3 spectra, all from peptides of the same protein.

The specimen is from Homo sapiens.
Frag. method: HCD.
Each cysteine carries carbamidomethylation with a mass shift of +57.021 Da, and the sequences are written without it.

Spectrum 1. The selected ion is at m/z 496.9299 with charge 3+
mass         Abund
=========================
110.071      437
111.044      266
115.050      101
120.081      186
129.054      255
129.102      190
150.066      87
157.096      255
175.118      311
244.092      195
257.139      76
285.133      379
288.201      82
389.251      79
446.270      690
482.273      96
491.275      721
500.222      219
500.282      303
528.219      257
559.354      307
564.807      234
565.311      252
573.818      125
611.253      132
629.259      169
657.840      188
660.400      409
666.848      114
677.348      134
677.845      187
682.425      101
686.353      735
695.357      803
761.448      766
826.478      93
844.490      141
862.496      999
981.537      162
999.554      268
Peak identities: y8 at 862.496 | y13(2+) at 695.357 | y7 at 761.448 | y13-H2O(2+) at 686.353 | y9-H2O(2+) at 491.275 | y4 at 446.270 | immonium H at 110.071 | y6 at 660.400 | internal FH at 285.133 | y1 at 175.118 | y5 at 559.354 | y9(2+) at 500.282 | y9 at 999.554 | b2 at 157.096 | y10-H2O(2+) M+1 at 565.311 | y10-H2O(2+) at 564.807 | internal GGE at 244.092 | a2 at 129.102 | b13(2+) at 657.840 | immonium F at 120.081 | y9-H2O at 981.537 | y8-H2O at 844.490 | y10(2+) at 573.818 | y12(2+) at 666.848 | internal GG at 115.050 | y2 at 288.201 | y3 at 389.251 | internal FH-CO at 257.139
Match: VGGEFHTTTLGTLR
Match confidence: 0.99
Also possible: -

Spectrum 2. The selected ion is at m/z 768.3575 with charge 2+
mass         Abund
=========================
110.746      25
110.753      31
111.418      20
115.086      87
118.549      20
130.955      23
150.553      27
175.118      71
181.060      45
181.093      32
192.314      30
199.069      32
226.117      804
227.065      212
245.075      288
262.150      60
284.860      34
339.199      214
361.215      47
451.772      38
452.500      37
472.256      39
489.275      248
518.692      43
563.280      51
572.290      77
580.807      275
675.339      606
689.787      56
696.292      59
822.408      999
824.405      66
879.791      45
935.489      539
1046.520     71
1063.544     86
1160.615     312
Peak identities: y7 at 822.408 | internal PQ at 226.117 | y6 at 675.339 | y8 at 935.489 | b2 at 245.075 | y10(2+) at 580.807 | y4 at 489.275 | internal PQI at 339.199 | b2-H2O at 227.065 | y9 at 1063.544 | y10-NH3(2+) at 572.290 | y9-NH3 at 1046.520 | y1 at 175.118 | y2 at 262.150 | b6-H2O at 696.292 | y3 at 361.215
Match: EDMPQIFGEQVSR
Match confidence: 0.99
Also possible: -

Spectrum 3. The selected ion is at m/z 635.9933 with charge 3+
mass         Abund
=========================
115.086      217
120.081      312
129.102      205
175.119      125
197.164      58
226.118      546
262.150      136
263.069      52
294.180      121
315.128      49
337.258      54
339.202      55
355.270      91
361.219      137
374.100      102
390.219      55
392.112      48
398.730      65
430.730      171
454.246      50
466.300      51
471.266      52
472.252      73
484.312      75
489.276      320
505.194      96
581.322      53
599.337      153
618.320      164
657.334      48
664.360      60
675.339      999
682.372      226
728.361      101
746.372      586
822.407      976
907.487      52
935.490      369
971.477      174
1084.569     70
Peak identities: y6 at 675.339 | y7 at 822.407 | b6 at 746.372 | internal PQ at 226.118 | y8 at 935.490 | y4 at 489.276 | immonium F at 120.081 | b6-CH4SO at 682.372 | b8 at 971.477 | y5 at 618.320 | b5 at 599.337 | y3 at 361.219 | y2 at 262.150 | y1 at 175.119 | internal EDM(ox)-H2O at 374.100 | b6-H2O at 728.361 | internal LEDM(ox) at 505.194 | b3 at 355.270 | b4 at 484.312 | y4-NH3 at 472.252 | b9 at 1084.569 | internal PQI at 339.202 | b3-H2O at 337.258 | b5-H2O at 581.322 | internal DM(ox) at 263.069 | b8-CH4SO at 907.487 | y4-H2O at 471.266 | b4-H2O at 466.300 | internal GEQ at 315.128 | y6-H2O at 657.334 | internal EDM(ox) at 392.112
Match: KLLEDM(ox)PQIFGEQVSR
Match confidence: 0.99
Also possible: -

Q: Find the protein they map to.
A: BTB/POZ domain-containing protein KCTD14 (KCTD14, Q9BQ13).

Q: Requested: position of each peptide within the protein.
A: VGGEFHTTTLGTLR (39-52), KLLEDMPQIFGEQVSR (120-135), EDMPQIFGEQVSR (123-135).

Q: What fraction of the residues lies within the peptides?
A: Sequence coverage is 12% (30 of 255 residues).